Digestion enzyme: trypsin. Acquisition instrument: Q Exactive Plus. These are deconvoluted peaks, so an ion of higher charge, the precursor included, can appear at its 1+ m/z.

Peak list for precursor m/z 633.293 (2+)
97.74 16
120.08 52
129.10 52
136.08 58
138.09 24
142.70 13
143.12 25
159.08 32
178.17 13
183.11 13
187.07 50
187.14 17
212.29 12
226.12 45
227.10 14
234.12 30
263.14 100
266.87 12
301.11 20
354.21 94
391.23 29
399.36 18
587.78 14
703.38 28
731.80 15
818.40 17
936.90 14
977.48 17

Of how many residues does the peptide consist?
It has 11 residues.

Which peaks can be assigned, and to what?
120.08: imm F
159.08: a2
187.07: b2
263.14: y2
301.11: b3
354.21: int. PQK
391.23: y3
703.38: y6
818.40: y7

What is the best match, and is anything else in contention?
GENFDSPQKPF
How sure: 0.99

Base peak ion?
That's y2 at m/z 263.14, in other words the last 2 residues (PF), charge 1+.

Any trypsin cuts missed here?
Zero.

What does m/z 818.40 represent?
The m/z 818.40 peak is y7, meaning the last 7 residues (DSPQKPF), charge 1+.